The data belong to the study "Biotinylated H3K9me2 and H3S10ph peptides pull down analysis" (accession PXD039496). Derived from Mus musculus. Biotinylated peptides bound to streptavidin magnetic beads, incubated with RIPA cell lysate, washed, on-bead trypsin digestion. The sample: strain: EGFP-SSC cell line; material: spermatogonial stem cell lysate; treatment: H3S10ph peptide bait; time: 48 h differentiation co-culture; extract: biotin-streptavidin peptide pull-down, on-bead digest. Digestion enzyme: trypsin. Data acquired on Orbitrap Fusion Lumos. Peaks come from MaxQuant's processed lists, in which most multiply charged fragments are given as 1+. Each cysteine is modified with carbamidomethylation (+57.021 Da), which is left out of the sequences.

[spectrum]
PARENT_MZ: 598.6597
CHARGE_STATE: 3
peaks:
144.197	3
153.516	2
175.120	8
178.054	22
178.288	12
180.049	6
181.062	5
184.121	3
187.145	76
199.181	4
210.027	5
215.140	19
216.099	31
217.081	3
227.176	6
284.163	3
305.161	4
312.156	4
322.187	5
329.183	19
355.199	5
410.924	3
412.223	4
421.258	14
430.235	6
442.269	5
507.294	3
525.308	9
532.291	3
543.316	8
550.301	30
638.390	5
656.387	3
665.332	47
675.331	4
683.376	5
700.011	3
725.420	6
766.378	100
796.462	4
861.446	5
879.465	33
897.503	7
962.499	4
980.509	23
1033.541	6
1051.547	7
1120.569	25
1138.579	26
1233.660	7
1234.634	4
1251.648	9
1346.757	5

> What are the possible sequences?
1) TISQLLSATLTDEVFR	0.99

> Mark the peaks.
[(175.12, "y(1)"), (187.15, "a(2)"), (199.18, "LL-CO internal"), (215.14, "b(2)"), (216.10, "SQ internal"), (217.08, "TD internal"), (227.18, "LL internal"), (284.16, "b(3)-H2O"), (305.16, "y(2)-NH3"), (322.19, "y(2)"), (329.18, "ISQ internal"), (412.22, "b(4)-H2O"), (421.26, "y(3)"), (430.24, "b(4)"), (442.27, "ISQL internal"), (525.31, "b(5)-H2O"), (532.29, "y(4)-H2O"), (543.32, "b(5)"), (550.30, "y(4)"), (638.39, "b(6)-H2O"), (665.33, "y(5)"), (725.42, "b(7)-H2O"), (766.38, "y(6)"), (796.46, "b(8)-H2O"), (861.45, "y(7)-H2O"), (879.47, "y(7)"), (897.50, "b(9)-H2O"), (962.50, "y(8)-H2O"), (980.51, "y(8)"), (1033.54, "y(9)-H2O"), (1051.55, "y(9)"), (1120.57, "y(10)-H2O"), (1138.58, "y(10)"), (1233.66, "y(11)-H2O"), (1234.63, "y(11)-NH3")]

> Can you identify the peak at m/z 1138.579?
For m/z 1138.579, the assignment is y(10): the last 10 residues (SATLTDEVFR), charge 1+.